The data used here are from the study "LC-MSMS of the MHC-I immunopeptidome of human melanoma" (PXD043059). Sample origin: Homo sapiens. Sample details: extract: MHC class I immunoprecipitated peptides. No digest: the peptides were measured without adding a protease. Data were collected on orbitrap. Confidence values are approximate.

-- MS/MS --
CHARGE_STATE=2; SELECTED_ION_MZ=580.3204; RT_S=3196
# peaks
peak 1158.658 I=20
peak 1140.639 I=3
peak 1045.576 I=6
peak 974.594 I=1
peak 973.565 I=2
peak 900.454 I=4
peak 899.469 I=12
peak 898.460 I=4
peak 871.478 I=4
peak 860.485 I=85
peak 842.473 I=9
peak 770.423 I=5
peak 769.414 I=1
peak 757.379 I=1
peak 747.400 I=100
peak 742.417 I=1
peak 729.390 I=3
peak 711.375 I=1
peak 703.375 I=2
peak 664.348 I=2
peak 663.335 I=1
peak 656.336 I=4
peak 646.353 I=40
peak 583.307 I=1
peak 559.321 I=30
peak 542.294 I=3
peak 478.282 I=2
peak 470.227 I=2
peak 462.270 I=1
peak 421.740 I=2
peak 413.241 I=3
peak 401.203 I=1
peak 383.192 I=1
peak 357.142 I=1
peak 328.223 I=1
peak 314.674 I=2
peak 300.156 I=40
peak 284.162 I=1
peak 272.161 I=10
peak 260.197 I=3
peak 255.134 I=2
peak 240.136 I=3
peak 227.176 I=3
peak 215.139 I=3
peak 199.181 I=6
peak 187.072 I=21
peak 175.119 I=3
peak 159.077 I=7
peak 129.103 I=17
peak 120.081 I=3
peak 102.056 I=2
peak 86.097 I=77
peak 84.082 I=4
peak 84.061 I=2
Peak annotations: 86.097 (L/I immonium); 159.077 (a2); 175.119 (y1); 187.072 (b2); 199.181 (internal-IL-CO); 215.139 (internal-LT); 227.176 (internal-IL); 272.161 (a3); 284.162 (internal-PSV); 300.156 (b3); 314.674 (y6-H2O++); 328.223 (internal-ILT); 413.241 (b4); 421.740 (y8-H2O++); 462.270 (y4); 478.282 (y9-H2O++); 542.294 (y5-NH3); 559.321 (y5); 583.307 (b6-H2O); 646.353 (y6); 729.390 (y7-H2O); 747.400 (y7); 842.473 (y8-H2O); 860.485 (y8); 973.565 (y9)
ID: DAILTSPSVTR
Probability correct: 99%
PTMs: none
Molecular formula: C49H86N14O18
Calculated mass: 1158.6245 Da
Matched intensity: 80%
Cleavages seen: 7 of 10
Taxon: Homo sapiens
Order not shown by the fragments: D1-A2, S8-T10